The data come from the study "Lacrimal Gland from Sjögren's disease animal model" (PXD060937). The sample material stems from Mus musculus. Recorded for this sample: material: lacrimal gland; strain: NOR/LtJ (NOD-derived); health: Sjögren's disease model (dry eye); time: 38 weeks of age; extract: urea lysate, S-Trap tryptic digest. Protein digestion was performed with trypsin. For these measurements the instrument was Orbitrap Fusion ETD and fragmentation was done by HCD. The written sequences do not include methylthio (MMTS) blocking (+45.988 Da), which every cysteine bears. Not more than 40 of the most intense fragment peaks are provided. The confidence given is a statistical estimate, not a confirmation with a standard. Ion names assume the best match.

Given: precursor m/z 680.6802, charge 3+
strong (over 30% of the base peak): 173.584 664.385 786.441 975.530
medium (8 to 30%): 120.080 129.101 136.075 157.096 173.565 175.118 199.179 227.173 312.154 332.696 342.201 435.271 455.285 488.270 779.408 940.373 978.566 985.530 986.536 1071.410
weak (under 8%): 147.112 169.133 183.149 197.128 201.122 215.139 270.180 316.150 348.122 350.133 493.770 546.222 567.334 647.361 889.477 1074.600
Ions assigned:
ion	m/z
y1	175.118
y5	567.334
y6	664.385
y6²⁺	332.696
y7	779.408
y9	975.530
y9²⁺	488.270
y10	1074.600
b2	157.096
b3	270.180
y6-NH3	647.361
a2	129.101
internal VP-CO	169.133
internal VP	197.128
internal LS	201.122
internal DVP	312.154
internal LSD	316.150
internal MTD	348.122
internal SDF	350.133
F immonium	120.080
What it could be:
1. GVLSDFMTDVPVDPGVVHR, 90%
PTMs: none; Theoretical neutral mass: 2039.0146 Da; Share of listed intensity explained: 54%; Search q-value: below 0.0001; Protein match: Tumor protein D54 (Tpd52l2, Q9CYZ2); Position in protein: 16-34; Species: Mus musculus; Measured neutral mass: 2039.019 Da; Order not fixed by the main ion series: G1-V2, S4-D9, P11-V12, G15-H18